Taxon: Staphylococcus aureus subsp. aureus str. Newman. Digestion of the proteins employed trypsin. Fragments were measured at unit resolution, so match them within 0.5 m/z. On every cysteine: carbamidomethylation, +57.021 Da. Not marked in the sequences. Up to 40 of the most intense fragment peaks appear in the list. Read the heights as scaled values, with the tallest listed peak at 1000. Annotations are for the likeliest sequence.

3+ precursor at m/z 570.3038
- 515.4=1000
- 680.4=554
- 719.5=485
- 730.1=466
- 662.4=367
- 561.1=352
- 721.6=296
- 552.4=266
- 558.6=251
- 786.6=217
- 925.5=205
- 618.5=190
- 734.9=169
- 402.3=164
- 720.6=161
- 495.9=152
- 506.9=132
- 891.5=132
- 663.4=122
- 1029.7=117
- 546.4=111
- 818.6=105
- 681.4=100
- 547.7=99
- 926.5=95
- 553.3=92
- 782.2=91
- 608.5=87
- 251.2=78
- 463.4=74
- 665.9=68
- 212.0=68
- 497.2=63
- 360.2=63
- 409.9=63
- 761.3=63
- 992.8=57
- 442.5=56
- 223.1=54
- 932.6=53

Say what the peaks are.
515.4 [y9^2], 680.4 [b6], 719.5 [y6], 730.1 [y13^2], 662.4 [b6-H2O], 786.6 [y14^2], 618.5 [y5], 402.3 [y3], 720.6 [y6 13C], 495.9 [b9^2], 891.5 [b8], 1029.7 [y9], 546.4 [b10^2], 818.6 [y7], 681.4 [b6 13C], 782.2 [b14^2], 608.5 [y11^2], 251.2 [b2], 665.9 [y12^2], 360.2 [y6^2], 409.9 [y7^2], 223.1 [a2], 932.6 [y8]

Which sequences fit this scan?
HIQDSVPNVTTDVRK
Estimated confidence: 99%

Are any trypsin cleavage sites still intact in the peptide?
1 found, after R14.

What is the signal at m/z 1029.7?
m/z 1029.7: y9, the last 9 residues (PNVTTDVRK), charge 1+.